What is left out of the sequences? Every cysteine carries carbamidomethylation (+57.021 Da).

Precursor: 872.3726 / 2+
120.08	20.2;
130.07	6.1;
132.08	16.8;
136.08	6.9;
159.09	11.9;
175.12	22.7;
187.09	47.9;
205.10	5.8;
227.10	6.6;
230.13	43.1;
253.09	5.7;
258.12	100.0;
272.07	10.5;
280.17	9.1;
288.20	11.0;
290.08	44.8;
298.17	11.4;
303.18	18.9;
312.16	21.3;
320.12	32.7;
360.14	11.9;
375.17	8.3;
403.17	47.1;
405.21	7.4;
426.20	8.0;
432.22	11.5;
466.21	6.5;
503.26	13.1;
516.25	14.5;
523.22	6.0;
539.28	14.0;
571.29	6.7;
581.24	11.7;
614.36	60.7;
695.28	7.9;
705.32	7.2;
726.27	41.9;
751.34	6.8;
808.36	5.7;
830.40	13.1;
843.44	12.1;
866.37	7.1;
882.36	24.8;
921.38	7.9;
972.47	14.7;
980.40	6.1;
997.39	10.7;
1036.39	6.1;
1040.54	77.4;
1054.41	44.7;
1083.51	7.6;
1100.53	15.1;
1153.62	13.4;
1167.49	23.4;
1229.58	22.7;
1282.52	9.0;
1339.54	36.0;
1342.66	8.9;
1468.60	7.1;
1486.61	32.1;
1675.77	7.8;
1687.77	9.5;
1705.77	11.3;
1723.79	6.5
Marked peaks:
| m/z | ion |
|---|---|
| 360.14 | y3 +PED |
| 726.27 | y7 |
| 882.36 | y9 +GV |
| 997.39 | y10 +D |
| 1054.41 | y11 +G |
| 1167.49 | y12 +L |
| 1282.52 | y13 +D |
| 1339.54 | y14 +G |
| 1486.61 | y15 +F |
| 258.12 | b2 +AW |
| 1036.39 | y11-H2O |
| 1468.60 | y15-H2O |
| 230.13 | a2 |
| 320.12 | int(FGD) |
| 120.08 | Imm-F |
| 159.09 | Imm-W |
Proposed peptides: {"AWFGDLGDGVHDGGPED": "near certain"}
Molecular formula: C76H102N20O28; Theoretical neutral mass: 1742.7172 Da; Backbone bonds with an ion: 9 of 16; From protein: General stress protein FMN-binding split barrel domain-containing protein (SMACR_00802, A0A8S8ZZU6); Residues: 187-203; Organism: Sordaria macrospora; Observed mass: 1742.731 Da; Termini: one end was not made by the enzyme

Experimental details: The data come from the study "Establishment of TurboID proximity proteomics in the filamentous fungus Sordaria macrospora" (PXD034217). Organism: Sordaria macrospora. Recorded for this sample: material: mycelium; medium: Sordaria Westergaard's medium with 50 nM biotin and 40 mg/L arginine; time: 4 days growth; treatment: biotin boost 10 µM, 30 min; extract: biotin affinity purification (Strep-Tactin). The sample was digested using trypsin. Data acquired on Q Exactive HF. Fragments with a clear isotope pattern were recalculated as singly charged ions.